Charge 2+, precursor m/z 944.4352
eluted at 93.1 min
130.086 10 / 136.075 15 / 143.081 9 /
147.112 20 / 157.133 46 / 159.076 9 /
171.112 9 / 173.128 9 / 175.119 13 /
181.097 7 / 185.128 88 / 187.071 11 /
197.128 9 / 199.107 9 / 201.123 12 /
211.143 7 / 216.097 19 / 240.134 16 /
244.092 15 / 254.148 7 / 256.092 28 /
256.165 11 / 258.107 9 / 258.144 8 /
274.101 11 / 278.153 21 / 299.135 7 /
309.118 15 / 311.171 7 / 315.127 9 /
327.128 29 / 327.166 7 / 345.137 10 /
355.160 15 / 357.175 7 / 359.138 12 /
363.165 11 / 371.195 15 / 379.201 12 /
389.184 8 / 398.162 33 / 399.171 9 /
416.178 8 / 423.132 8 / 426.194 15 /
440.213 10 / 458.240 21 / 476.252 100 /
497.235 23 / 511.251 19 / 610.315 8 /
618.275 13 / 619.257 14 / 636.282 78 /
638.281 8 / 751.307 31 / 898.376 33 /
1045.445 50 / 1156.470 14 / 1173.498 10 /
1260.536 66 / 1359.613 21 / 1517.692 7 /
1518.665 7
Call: IAADGTVSQFFDC(+57.02)PTMK (0.99)
Mods: carbamidomethylation on C13
Formula: C82H126N20O27S2
Measured neutral mass: 1886.856 Da
Order taken from the database: I1-A2, G5-T6
What each peak is: 130.086 = y1-NH3, 143.081 = internal AA, 147.112 = y1, 157.133 = a2, 159.076 = internal GT, 171.112 = internal PT-CO, 173.128 = internal TV-CO, 181.097 = internal PT-H2O, 185.128 = b2, 187.071 = internal AD, 199.107 = internal PT, 201.123 = internal TV, 216.097 = internal SQ, 240.134 = internal GTV-H2O, 244.092 = internal ADG, 256.092 = internal DGT-H2O, 256.165 = b3, 258.107 = internal AAD, 258.144 = internal GTV, 274.101 = internal DGT, 278.153 = y2, 315.127 = internal AADG, 345.137 = internal ADGT, 359.138 = internal C(+57.02)PT, 363.165 = internal SQF, 371.195 = b4, 379.201 = y3, 423.132 = internal FDC(+57.02), 458.240 = y4-H2O, 476.252 = y4, 511.251 = b6-H2O, 610.315 = b7-H2O, 618.275 = y5-H2O, 619.257 = y5-NH3, 636.282 = y5, 751.307 = y6, 898.376 = y7, 1045.445 = y8, 1156.470 = y9-NH3, 1173.498 = y9, 1260.536 = y10, 1359.613 = y11

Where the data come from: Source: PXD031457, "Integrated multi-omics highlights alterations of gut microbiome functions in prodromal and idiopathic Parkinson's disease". Recorded for this sample: organism: human gut metagenome; material: feces. The proteins were cleaved with trypsin. Mass spectrometer: Q Exactive HF.